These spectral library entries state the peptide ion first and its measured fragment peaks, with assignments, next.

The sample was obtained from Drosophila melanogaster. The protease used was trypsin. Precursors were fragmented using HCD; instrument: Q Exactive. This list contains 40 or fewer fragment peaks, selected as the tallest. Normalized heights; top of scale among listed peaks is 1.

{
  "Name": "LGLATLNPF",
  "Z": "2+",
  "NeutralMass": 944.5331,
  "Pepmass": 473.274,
  "productMz": [120.081, 133.086, 143.081, 143.118, 166.087, 167.081, 171.113, 173.092, 183.113, 187.144, 197.128, 215.139, 217.134, 228.134, 239.175, 242.150, 263.139, 268.166, 284.196, 285.154, 286.178, 301.118, 310.212, 325.186, 329.181, 343.128, 343.196, 355.236, 360.157, 367.233, 377.182, 393.248, 410.277, 438.272, 456.281, 464.287, 507.294, 535.287, 551.357, 553.300],
  "rel": [0.10, 0.11, 0.04, 0.06, 0.04, 0.03, 0.12, 0.04, 0.03, 0.04, 0.05, 0.05, 0.03, 0.08, 0.03, 0.04, 1.00, 0.06, 0.08, 0.03, 0.03, 0.05, 0.03, 0.09, 0.04, 0.10, 0.04, 0.03, 0.03, 0.05, 0.04, 0.03, 0.03, 0.09, 0.05, 0.03, 0.04, 0.05, 0.05, 0.03],
  "ann": ["immonium F", "", "", "a(2)", "y(1)", "", "b(2)", "int. AT", "", "int. TL-CO", "int. TL-H2O", "int. TL", "", "int. LN", "", "int. GLA", "y(2)", "int. LAT-H2O", "b(3)", "", "int. LAT", "", "", "int. LNP", "int. TLN", "", "int. GLAT", "b(4)", "y(3)-NH3", "", "y(3)", "", "", "b(5)-H2O", "b(5)", "", "", "", "b(6)-H2O", ""]
}
Estimated probability: 0.99

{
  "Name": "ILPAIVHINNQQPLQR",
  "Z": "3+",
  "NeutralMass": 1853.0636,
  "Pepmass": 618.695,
  "productMz": [101.071, 110.072, 136.076, 141.102, 159.113, 169.097, 175.119, 199.180, 223.155, 227.175, 237.134, 251.150, 257.161, 282.181, 350.218, 353.255, 376.192, 381.250, 430.242, 438.755, 475.262, 490.314, 494.272, 496.289, 513.314, 518.309, 624.334, 631.391, 641.374, 673.870, 733.384, 765.931, 814.454, 883.475, 896.446, 980.491, 997.516, 1009.531, 1110.601, 1247.661],
  "rel": [0.08, 0.19, 0.06, 0.18, 0.06, 0.40, 0.16, 1.00, 0.06, 0.54, 0.10, 0.07, 0.08, 0.31, 0.09, 0.07, 0.11, 0.09, 0.07, 0.09, 0.15, 0.09, 0.09, 0.07, 0.69, 0.23, 0.21, 0.09, 0.13, 0.07, 0.18, 0.07, 0.22, 0.09, 0.39, 0.06, 0.32, 0.35, 0.25, 0.23],
  "ann": ["immonium Q", "immonium H", "", "int. PA-CO", "", "int. PA", "y(1)", "a(2)", "int. HI-CO", "b(2)", "int. VH", "int. HI", "y(4)++", "int. LPA", "int. IVH", "", "", "int. PAIV", "", "", "", "", "", "y(4)-NH3", "y(4)", "int. PAIVH", "y(10)++", "int. PAIVHI", "y(5)", "y(11)++", "", "y(13)++", "y(14)++", "y(7)", "", "y(8)-NH3", "y(8)", "", "y(9)", "y(10)"]
}
Estimated probability: 0.99

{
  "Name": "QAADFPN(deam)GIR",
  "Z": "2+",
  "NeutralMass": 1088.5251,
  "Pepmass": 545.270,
  "productMz": [101.071, 102.055, 110.071, 120.081, 129.102, 130.086, 136.076, 143.081, 147.113, 154.098, 155.081, 159.092, 172.108, 173.128, 175.119, 182.093, 193.097, 201.123, 213.066, 221.128, 228.134, 261.156, 272.171, 345.224, 368.156, 369.140, 400.231, 460.253, 499.299, 536.265, 552.277, 557.303, 612.384, 695.425, 704.373, 738.380, 739.382, 759.420, 867.420, 890.440],
  "rel": [0.35, 0.26, 0.83, 1.00, 0.65, 0.32, 0.91, 0.46, 0.40, 0.30, 0.27, 0.20, 0.22, 0.28, 0.77, 0.26, 0.91, 0.26, 0.29, 0.53, 0.30, 0.22, 0.30, 0.74, 0.28, 0.32, 0.20, 0.48, 0.46, 0.33, 0.21, 0.92, 0.43, 0.19, 0.27, 0.29, 0.32, 0.20, 0.21, 0.27],
  "ann": ["a(1)", "", "", "immonium F", "", "", "", "", "", "", "", "", "a(2)", "", "y(1)", "b(2)-H2O", "", "", "", "", "", "", "", "y(3)", "b(4)-H2O", "b(4)-NH3", "", "y(4)", "", "p-H2O++", "", "y(5)", "", "", "y(6)", "", "", "", "", "y(8)"]
}
Estimated probability: 0.99

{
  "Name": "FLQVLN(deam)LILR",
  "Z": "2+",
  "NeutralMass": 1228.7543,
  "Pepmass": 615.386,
  "productMz": [101.071, 110.071, 120.081, 128.071, 128.107, 129.102, 136.076, 143.082, 147.113, 159.092, 165.055, 175.119, 182.081, 182.129, 183.113, 183.148, 200.139, 201.123, 215.138, 228.134, 233.165, 242.149, 243.097, 244.166, 261.160, 288.203, 323.207, 389.218, 401.287, 476.304, 514.371, 566.363, 612.373, 629.397, 713.445, 742.482, 774.421, 841.551, 952.589, 969.607],
  "rel": [0.35, 0.08, 1.00, 0.08, 0.05, 0.10, 0.22, 0.07, 0.08, 0.08, 0.05, 0.23, 0.07, 0.05, 0.10, 0.05, 0.12, 0.07, 0.05, 0.07, 0.51, 0.06, 0.14, 0.10, 0.20, 0.06, 0.09, 0.21, 0.08, 0.11, 0.53, 0.13, 0.06, 0.44, 0.05, 0.46, 0.08, 0.28, 0.12, 0.22],
  "ann": ["immonium Q", "", "immonium F", "", "", "", "", "", "", "", "", "y(1)", "", "", "", "", "int. QV-CO", "", "", "int. QV", "a(2)", "int. LQ", "", "", "b(2)", "y(2)", "", "b(3)", "y(3)", "", "y(4)", "", "y(5)-NH3", "y(5)", "", "y(6)", "", "y(7)", "y(8)-NH3", "y(8)"]
}
Estimated probability: 0.99